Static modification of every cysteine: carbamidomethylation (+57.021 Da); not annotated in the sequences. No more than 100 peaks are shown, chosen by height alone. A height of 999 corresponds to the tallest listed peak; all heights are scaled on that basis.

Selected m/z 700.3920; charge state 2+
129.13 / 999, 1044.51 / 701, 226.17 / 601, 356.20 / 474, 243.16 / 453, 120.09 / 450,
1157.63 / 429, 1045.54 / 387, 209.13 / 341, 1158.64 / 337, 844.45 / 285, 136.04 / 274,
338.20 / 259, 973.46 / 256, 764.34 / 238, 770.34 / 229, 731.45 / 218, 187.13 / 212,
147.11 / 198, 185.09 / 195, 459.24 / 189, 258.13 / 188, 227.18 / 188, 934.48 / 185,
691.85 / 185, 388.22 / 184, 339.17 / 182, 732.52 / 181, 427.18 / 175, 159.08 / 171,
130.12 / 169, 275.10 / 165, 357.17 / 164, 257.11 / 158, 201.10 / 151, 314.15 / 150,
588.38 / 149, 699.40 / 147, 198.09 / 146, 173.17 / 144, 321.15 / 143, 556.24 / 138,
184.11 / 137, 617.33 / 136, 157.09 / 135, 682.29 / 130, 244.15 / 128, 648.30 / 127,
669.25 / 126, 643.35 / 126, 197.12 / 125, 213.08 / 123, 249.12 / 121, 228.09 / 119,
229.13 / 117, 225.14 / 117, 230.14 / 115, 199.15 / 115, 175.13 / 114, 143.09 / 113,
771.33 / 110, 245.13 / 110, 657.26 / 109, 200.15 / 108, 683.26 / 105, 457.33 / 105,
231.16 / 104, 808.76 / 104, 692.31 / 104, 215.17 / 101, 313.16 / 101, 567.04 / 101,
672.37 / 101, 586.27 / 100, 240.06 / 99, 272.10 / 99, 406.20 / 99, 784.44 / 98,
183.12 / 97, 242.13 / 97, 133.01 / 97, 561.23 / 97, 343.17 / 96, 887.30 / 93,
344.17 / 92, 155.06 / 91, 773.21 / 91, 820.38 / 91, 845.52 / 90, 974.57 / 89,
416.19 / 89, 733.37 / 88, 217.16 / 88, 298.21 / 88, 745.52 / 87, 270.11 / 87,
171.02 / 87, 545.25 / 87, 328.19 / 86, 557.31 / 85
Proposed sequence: NKLAELE(me)EALQK [medium, 80%]; or NKLAELEE(me)ALQK [very low, 5%]
From protein: Keratin, type II cytoskeletal 5 (KRT5, P13647)
Annotated peaks for the first candidate: 129.13 y1-H2O, 147.11 y1, 215.17 a2, 225.14 b2-H2O, 226.17 b2-NH3, 243.16 b2, 257.11 y2-H2O, 258.13 y2-NH3, 275.10 y2, 328.19 a3, 338.20 b3-H2O, 356.20 b3, 357.17 b3 iso1, 388.22 y3, 427.18 b4, 459.24 y4, 556.24 b5, 588.38 y5, 643.35 y11++, 731.45 y6, 844.45 y7, 845.52 y7 iso1, 973.46 y8, 974.57 y8 iso1, 1044.51 y9, 1045.54 y9 iso1, 1157.63 y10, 1158.64 y10 iso1

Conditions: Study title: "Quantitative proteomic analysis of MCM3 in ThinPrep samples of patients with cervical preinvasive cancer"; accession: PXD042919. The origin of the sample is Homo sapiens. Protein digestion was performed with trypsin. Fragment masses are of low resolution, good to about 0.5 m/z.